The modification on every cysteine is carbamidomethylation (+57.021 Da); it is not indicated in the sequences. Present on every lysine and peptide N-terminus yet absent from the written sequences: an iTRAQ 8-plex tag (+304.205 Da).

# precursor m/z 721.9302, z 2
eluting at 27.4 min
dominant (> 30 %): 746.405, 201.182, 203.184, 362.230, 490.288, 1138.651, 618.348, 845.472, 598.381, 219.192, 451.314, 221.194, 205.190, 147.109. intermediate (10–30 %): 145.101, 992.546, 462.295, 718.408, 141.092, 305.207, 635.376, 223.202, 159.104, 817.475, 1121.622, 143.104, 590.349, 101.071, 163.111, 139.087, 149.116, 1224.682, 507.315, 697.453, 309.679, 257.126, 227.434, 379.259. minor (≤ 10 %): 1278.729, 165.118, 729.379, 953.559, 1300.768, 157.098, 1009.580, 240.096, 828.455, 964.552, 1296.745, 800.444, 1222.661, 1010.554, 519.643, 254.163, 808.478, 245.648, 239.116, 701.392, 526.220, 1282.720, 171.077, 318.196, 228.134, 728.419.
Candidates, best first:
1) GQQQVFK, 99%
Mass error: -3.1 ppm
Matched intensity: 43%
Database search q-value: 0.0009
Observed mass: 1441.846 Da
Order not fixed by the main ion series: none
Assignments: 101.071 (imm. Q) | 362.230 (b1) | 451.314 (y1) | 462.295 (a2) | 490.288 (b2) | 590.349 (a3) | 598.381 (y2) | 618.348 (b3) | 697.453 (y3) | 718.408 (a4) | 729.379 (b4-NH3) | 746.405 (b4) | 808.478 (y4-NH3) | 817.475 (a5) | 828.455 (b5-NH3) | 845.472 (b5) | 953.559 (y5) | 992.546 (b6)

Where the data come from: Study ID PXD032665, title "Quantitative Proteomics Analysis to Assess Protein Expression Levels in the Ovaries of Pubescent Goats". The sample was obtained from Capra hircus. Sample details: strain: Anhui white goat; material: ovary; itraq mix: prepubertal and pubertal ovaries. Peptides were generated by digestion with trypsin. Data acquired on Q Exactive HF.